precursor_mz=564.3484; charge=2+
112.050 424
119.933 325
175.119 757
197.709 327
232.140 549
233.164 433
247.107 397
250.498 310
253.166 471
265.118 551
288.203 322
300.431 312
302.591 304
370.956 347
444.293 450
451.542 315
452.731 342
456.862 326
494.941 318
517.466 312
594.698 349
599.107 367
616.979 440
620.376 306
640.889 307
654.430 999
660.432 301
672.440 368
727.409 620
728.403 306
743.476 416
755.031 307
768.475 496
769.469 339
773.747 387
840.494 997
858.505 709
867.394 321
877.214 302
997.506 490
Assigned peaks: 175.12 [y1 +R] | 288.20 [y2 +I] | 672.44 [y6] | 743.48 [y7 +A] | 858.51 [y8 +D] | 727.41 [b7] | 840.49 [b8 +I] | 654.43 [y6-H2O] | 253.17 [b2-NH3]
Proposed sequence: LRDASIAIIR
Probability correct: 0.99
Mods: none | Protein match: Carbamoyl phosphate synthase arginine-specific large chain, chloroplastic (CHLRE_08g358580v5, A0A2K3DGA4) | Position in protein: 345-354 | Taxon: Chlamydomonas reinhardtii | Order not fixed by the main ion series: L1-R2, S5-A7

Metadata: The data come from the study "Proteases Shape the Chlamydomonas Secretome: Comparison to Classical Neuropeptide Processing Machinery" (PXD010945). This sample is of Chlamydomonas reinhardtii origin. Recorded for this sample: material: soluble secretome of mating gametes; extract: SDS-PAGE gel slice, tryptic digest. Proteolytic enzyme: trypsin. Instrument of acquisition: Orbitrap Fusion.